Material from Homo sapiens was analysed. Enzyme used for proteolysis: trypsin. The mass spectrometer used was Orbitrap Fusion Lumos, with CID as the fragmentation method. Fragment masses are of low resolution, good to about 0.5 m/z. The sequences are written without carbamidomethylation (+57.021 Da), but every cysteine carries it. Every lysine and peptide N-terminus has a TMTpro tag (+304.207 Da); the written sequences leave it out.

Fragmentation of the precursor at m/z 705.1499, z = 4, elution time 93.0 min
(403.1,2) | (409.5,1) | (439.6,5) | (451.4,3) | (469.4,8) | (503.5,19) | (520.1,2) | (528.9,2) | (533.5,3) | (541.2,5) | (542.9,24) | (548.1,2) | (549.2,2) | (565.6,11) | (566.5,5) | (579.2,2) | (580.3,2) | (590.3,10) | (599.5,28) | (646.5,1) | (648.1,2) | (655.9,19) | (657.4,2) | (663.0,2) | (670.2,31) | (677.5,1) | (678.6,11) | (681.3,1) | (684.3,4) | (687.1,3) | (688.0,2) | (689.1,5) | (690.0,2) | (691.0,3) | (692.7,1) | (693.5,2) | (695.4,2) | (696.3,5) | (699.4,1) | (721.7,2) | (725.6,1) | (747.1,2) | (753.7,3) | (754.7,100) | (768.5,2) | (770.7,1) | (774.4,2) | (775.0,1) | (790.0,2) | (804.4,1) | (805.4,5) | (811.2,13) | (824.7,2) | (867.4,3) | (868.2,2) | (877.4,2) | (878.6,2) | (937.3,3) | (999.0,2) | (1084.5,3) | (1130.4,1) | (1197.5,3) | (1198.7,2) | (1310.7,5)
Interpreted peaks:
- 754.7: y10^2+
- 599.5: b7^2+
- 542.9: b6^2+
- 503.5: y10^3+
- 655.9: b8^2+
- 811.2: y11^2+
- 565.6: b2
- 590.3: y2-NH3 or b7-H2O^2+
- 541.2: y11^3+
- 566.5: b2 iso1
- 1310.7: b8
- 451.4: y1
- 1084.5: b6
- 1197.5: b7
- 1198.7: b7 iso1
Assignment: M(+15.99)IPCDFLIPVQTQHPIRK 99%
Modified residues: oxidation on M1 | Chemical formula: C115[13C]14H211N29[15N]4O32S2 | Monoisotopic mass: 2816.5690 Da | Mass error: +0.5 ppm | Bonds covered: 5 of 17 | Residues the ladder does not order: M1-I2, P3-F6, P9-R17